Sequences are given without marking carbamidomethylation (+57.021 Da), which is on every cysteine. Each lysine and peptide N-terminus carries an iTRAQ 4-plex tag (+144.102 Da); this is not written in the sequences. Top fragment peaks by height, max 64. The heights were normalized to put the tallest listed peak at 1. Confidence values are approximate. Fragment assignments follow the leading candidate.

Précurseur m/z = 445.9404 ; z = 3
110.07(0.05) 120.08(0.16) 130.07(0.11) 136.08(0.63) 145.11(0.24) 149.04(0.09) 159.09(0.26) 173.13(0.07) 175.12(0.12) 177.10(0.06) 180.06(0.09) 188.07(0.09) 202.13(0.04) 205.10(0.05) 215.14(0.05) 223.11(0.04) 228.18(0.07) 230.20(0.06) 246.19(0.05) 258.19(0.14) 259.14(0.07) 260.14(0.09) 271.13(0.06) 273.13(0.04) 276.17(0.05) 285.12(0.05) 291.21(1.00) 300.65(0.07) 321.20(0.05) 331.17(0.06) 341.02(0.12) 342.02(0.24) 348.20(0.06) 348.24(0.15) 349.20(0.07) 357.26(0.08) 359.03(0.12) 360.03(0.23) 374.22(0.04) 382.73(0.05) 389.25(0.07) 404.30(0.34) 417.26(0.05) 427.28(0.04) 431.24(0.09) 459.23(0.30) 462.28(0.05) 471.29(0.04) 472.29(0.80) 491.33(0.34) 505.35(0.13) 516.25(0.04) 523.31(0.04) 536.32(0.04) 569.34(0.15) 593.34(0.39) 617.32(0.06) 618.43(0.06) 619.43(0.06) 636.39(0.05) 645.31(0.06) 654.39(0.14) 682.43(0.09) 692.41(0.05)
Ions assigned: 291.21 y1 | 472.29 b3 | 136.08 imm(Y) | 491.33 y3 | 404.30 y2 | 145.11 tag ion | 569.34 b4 | 258.19 b1 | 654.39 y4 | 682.43 b5 | 357.26 b2 | 230.20 a1 | 636.39 y4-H2O
Candidate sequences:
1. LVDPLYSIK | 99%
Theoretical neutral mass: 1334.8053 Da | Precursor mass error: -4.4 ppm | Share of listed intensity explained: 47% | Backbone bonds with an ion: 8 of 8 | From protein: Glucosamine-6-phosphate deaminase 1 (Gnpda1, O88958) | Taxon: Mus musculus | Residues whose order the peaks leave open: none

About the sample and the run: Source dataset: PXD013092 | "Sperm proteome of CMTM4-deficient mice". Taxon: Mus musculus. Recorded for this sample: material: sperm; itraq mix: Cmtm4 knockout and wild type. The peptides result from digestion with trypsin. The spectra were recorded on Q Exactive.